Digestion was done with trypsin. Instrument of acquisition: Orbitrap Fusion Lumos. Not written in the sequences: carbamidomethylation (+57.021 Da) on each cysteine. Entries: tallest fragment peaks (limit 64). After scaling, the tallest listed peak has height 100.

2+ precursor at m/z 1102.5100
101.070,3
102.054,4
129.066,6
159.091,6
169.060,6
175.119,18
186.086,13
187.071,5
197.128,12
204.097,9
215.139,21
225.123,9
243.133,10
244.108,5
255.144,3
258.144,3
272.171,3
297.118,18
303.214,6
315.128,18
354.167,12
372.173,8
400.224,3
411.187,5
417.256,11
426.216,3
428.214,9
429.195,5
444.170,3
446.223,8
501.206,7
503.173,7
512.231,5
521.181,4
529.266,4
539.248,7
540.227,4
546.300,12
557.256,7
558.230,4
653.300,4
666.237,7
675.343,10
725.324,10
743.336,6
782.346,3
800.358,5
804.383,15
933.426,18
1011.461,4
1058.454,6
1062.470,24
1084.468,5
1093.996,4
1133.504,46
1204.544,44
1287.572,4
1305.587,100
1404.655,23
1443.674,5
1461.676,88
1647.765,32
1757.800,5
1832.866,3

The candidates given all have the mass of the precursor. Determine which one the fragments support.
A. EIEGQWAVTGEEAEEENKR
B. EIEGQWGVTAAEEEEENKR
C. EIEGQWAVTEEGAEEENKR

B, namely EIEGQWGVTAAEEEEENKR. Series b and y, matched ions: 15 for A, 21 for B and 14 for C.

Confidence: 0.99
Peak labels:
101.070,immonium Q
102.054,a1
159.091,immonium W
169.060,internal EG-H2O
175.119,y1
186.086,internal GQ
187.071,internal EG
215.139,a2
225.123,b2-H2O
243.133,b2
244.108,internal WG
258.144,internal GVT
297.118,internal EGQ-H2O
303.214,y2
315.128,internal EGQ
354.167,b3-H2O
372.173,b3
400.224,y3-NH3
411.187,b4-H2O
417.256,y3
428.214,internal IEGQ
429.195,b4
501.206,internal EGQW
529.266,y4-NH3
539.248,b5-H2O
540.227,b5-NH3
546.300,y4
557.256,b5
653.300,y11^2
675.343,y5
725.324,b6-H2O
743.336,b6
782.346,b7-H2O
800.358,b7
804.383,y6
933.426,y7
1062.470,y8
1093.996,p-NH3^2
1133.504,y9
1204.544,y10
1287.572,y11-H2O
1305.587,y11
1404.655,y12
1443.674,y13-H2O
1461.676,y13
1647.765,y14
1757.800,y15-H2O